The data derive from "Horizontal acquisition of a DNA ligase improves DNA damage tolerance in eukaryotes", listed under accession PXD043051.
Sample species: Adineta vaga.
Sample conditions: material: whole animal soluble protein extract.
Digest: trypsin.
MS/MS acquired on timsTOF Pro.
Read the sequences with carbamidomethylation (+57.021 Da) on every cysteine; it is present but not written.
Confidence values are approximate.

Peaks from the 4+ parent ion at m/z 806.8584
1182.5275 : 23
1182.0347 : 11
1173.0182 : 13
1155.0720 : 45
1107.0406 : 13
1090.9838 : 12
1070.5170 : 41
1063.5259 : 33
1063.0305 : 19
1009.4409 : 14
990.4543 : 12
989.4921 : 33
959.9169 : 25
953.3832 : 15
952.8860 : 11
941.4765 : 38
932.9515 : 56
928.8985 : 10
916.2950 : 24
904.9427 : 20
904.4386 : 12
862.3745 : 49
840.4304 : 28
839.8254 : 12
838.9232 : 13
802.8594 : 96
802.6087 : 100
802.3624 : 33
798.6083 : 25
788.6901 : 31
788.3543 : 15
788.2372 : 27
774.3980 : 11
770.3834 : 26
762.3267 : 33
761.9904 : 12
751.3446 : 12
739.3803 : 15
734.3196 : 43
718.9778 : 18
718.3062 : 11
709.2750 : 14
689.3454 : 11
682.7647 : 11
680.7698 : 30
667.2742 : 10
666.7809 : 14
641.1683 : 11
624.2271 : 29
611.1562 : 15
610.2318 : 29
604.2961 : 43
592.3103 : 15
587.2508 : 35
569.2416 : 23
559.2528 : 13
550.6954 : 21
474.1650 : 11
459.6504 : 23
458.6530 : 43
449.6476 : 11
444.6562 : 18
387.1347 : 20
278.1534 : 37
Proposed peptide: CPESLFQPSFLGM[+15.9949]EVAGIHETTFNSIMK plus a calcium ion in place of two protons (+37.947 Da), site not determined
Match confidence: high
Competing matches: none
Neutral mass: 3223.404 Da
Interpreted peaks:
m/z 278.1534: y2+
m/z 592.3103: y5+
m/z 739.3803: y6+
m/z 840.4304: y7+
m/z 941.4765: y8+
m/z 1070.5170: y9+
m/z 604.2961: y10++
m/z 689.3454: y12++
m/z 774.3980: y14++
m/z 959.9169: y17++
m/z 1182.0347: y21++
m/z 788.3543: y21+++
m/z 387.1347: b3+
m/z 474.1650: b4+
m/z 587.2508: b5+
m/z 734.3196: b6+
m/z 862.3745: b7+
m/z 1173.0182: y21-H2O++
m/z 569.2416: b5-H2O+
m/z 559.2528: a5+
m/z 802.3624: precursor-H2O++++
m/z 802.6087: precursor-NH3++++
m/z 788.6901: y21+++ isotope
m/z 802.8594: precursor-NH3++++ isotope
m/z 1182.5275: y21++ isotope